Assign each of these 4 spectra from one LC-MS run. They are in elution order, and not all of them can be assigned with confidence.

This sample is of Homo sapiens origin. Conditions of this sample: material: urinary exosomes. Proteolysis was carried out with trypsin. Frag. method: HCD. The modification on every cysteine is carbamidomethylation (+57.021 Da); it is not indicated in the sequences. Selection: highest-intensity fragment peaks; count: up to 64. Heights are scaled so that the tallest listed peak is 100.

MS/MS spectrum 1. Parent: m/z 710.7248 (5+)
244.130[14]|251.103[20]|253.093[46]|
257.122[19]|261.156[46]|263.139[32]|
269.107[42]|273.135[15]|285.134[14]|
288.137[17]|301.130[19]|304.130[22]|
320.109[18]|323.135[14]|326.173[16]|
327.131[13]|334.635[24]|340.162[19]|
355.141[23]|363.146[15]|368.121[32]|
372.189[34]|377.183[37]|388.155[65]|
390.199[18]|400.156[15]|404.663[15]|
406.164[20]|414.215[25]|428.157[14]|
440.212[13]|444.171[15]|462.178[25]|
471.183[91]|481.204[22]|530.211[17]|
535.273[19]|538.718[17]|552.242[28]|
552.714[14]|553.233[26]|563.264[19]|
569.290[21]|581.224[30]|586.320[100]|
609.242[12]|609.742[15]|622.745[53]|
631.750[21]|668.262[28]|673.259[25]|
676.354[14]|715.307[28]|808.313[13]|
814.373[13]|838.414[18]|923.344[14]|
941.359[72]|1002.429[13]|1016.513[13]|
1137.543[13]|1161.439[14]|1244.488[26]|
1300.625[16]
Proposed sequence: HMHFDGTDYGTLLSQQMGMVYALDHDPVENK, very high
Modified residues: none
Theoretical neutral mass: 3548.5799 Da
Backbone bonds with an ion: 14 of 30
Order not shown by the fragments: H1-M2, T7-D8, L12-V20, Y21-D24, H25-D26, P27-V28, N30-K31
Fragment annotation:
ion	m/z
y2-NH3	244.130
int DH	253.093
int QQ	257.122
y2	261.156
int VY	263.139
b2	269.107
int HF	285.134
int GMV	288.137
int MGM	320.109
int PVE	326.173
b5^2+	334.635
b6^2+	363.146
int DHD	368.121
y3-H2O	372.189
b3-H2O	388.155
y3	390.199
b7-H2O^2+	404.663
b3	406.164
int PVEN	440.212
b8-H2O^2+	462.178
b8^2+	471.183
int LDHD	481.204
b9^2+	552.714
b4	553.233
b10^2+	581.224
y5	586.320
b11-H2O^2+	622.745
b11^2+	631.750
b5	668.262
b7-H2O	808.313
y7	838.414
b8-H2O	923.344
b8	941.359
b10	1161.439
b11-H2O	1244.488
y11	1300.625

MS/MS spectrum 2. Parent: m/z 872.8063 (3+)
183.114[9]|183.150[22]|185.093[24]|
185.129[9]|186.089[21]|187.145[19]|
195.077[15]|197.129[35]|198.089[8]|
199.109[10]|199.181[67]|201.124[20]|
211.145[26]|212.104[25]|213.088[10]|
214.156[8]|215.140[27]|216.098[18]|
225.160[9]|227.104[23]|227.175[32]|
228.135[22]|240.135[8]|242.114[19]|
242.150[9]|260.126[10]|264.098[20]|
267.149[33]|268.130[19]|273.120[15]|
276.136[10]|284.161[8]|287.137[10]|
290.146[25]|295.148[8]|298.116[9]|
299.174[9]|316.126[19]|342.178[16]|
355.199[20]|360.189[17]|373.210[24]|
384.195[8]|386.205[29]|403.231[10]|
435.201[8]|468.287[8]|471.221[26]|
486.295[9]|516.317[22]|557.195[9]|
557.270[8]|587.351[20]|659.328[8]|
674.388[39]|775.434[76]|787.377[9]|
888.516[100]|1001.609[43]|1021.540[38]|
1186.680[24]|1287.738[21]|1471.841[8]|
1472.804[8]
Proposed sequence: IIGGNSQFTINPSTGQIITSALLDR, very high
Modified residues: none
Theoretical neutral mass: 2615.3919 Da
Backbone bonds with an ion: 12 of 24
Order not shown by the fragments: G3-N11, P12-S13, G15-Q16, D24-R25
Fragment annotation:
ion	m/z
int PS	185.093
int AL	185.129
int GQ	186.089
int TI-CO	187.145
int TI-H2O	197.129
int SQ-H2O	198.089
a2	199.181
int NP	212.104
int QI-CO	214.156
int TI	215.140
int SQ	216.098
b2	227.175
int IN	228.135
int TSA-H2O	242.114
int QI	242.150
int TSA	260.126
y2-NH3	273.120
int QF	276.136
int TGQ	287.137
y2	290.146
int GQI	299.174
int GGNS	316.126
int IGGN	342.178
int ITSA	373.210
y3-NH3	386.205
y3	403.231
int PSTGQ	471.221
y4	516.317
y5	587.351
y6	674.388
y7	775.434
y8	888.516
y9	1001.609
y11	1186.680
y12	1287.738
y14	1471.841

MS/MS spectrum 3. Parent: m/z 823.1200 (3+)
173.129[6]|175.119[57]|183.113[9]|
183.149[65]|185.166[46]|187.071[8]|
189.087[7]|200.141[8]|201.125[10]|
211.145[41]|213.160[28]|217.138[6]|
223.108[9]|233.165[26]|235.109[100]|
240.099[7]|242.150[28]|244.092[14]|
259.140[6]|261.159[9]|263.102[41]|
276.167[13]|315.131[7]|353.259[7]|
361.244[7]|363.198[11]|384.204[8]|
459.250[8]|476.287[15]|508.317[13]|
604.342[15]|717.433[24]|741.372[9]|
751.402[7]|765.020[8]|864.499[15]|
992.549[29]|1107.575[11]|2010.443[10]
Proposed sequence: VLFDSSIGPLLFADQFLQLSTR, high
Modified residues: none
Theoretical neutral mass: 2466.3159 Da
Backbone bonds with an ion: 10 of 21
Order not shown by the fragments: V1-L2, F3-A13
Fragment annotation:
ion	m/z
y1	175.119
a2	185.166
b2	213.160
y2-NH3	259.140
y2	276.167
int ADQ	315.131
y3	363.198
y4-NH3	459.250
y4	476.287
y5	604.342
y6	717.433
y7	864.499
y8	992.549
y9	1107.575

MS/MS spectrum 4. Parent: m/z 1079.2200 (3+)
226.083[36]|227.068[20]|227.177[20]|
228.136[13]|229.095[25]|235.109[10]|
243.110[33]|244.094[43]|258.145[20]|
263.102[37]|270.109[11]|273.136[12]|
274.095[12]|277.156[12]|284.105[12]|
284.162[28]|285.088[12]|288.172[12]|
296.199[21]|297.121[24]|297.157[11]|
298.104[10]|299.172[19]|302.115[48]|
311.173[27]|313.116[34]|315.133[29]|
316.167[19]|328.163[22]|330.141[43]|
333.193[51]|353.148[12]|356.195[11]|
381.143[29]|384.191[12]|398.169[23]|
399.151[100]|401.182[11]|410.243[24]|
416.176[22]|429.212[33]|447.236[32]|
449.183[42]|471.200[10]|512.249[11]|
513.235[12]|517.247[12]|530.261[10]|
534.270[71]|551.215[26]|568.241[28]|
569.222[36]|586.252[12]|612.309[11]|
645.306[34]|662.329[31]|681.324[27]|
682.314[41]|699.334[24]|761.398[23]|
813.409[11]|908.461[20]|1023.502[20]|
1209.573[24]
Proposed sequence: QDATSTIISITNNVIGQGLVWDFVQSNWK as its M+1 isotope, low; or QDATSTIISITNN(+0.98)VIGQGLVWDFVQSNWK, very low; or QDATSTIISITN(+0.98)NVIGQGLVWDFVQSNWK, very low; or QDATSTIISITNNVIGQ(+0.98)GLVWDFVQSNWK, very low
Fragment annotation for the leading candidate:
ion	m/z
b2-H2O	226.083
b2-NH3	227.068
int II	227.177
int VQ	228.136
int NN	229.095
int DF-CO	235.109
int GQG	243.110
b2	244.094
int DF	263.102
b3-H2O	297.121
b3-NH3	298.104
int IGQ	299.172
int WD	302.115
b3	315.133
y2-NH3	316.167
int NNV	328.163
int TNN	330.141
y2	333.193
int IGQG	356.195
b4-H2O	398.169
b4-NH3	399.151
int VWD	401.182
b4	416.176
int TNNV	429.212
y3	447.236
int WDF	449.183
y8^2+	512.249
y4-NH3	517.247
y4	534.270
b6-H2O	586.252
y5-NH3	645.306
y5	662.329
b7-H2O	699.334
y6	761.398
b8-NH3	813.409
y7	908.461
y8	1023.502
y9	1209.573